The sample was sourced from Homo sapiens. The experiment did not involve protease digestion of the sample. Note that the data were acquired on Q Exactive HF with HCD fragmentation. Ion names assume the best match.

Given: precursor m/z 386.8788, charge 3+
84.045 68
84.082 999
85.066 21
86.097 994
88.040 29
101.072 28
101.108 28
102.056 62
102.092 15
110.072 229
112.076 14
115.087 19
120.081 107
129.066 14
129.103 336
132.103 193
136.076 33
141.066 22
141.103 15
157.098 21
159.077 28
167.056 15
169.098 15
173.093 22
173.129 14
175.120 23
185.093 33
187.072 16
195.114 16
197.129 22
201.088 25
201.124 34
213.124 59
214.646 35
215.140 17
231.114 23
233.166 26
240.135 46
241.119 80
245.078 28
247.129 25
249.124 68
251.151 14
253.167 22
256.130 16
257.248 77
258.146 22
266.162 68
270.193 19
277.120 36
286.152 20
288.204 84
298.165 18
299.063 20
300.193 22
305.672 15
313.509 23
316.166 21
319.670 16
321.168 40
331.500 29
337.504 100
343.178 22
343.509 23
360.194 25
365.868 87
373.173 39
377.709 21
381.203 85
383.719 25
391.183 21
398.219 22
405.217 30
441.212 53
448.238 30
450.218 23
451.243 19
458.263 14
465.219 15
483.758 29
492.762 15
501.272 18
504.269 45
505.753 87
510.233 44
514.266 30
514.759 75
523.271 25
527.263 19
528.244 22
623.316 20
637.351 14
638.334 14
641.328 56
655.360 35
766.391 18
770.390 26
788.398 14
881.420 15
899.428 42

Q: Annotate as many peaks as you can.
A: 132.103 -> y(1); 247.129 -> y(2); 504.269 -> y(4); 641.328 -> y(5); 321.168 -> y(5)^2; 377.709 -> y(6)^2; 451.243 -> y(7)^2; 258.146 -> b(2); 405.217 -> b(3); 655.360 -> b(5); 514.266 -> b(8)^2; 623.316 -> y(5)-H2O; 240.135 -> b(2)-H2O; 241.119 -> b(2)-NH3; 501.272 -> b(4)-NH3; 637.351 -> b(5)-H2O; 638.334 -> b(5)-NH3; 319.670 -> b(5)-NH3^2; 383.719 -> b(6)-NH3^2; 448.238 -> b(7)-NH3^2; 505.753 -> b(8)-NH3^2; 101.108 -> a(1); 381.203 -> precursor-NH3^3; 373.173 -> int. KED; 398.219 -> int. FLH; 510.233 -> int. HKED; 527.263 -> int. EFLH; 84.045 -> Imm-E-H2O; 84.082 -> Imm-K-NH3; 86.097 -> Imm-L/I; 88.040 -> Imm-D; 102.056 -> Imm-E; 110.072 -> Imm-H; 120.081 -> Imm-F

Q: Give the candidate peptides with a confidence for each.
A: KEFLHKEDI (almost certain, 99%)

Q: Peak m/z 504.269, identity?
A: m/z 504.269 = y(4); the last 4 residues (KEDI), charge 1+.

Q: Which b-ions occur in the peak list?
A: b2, b3, b5 and b8.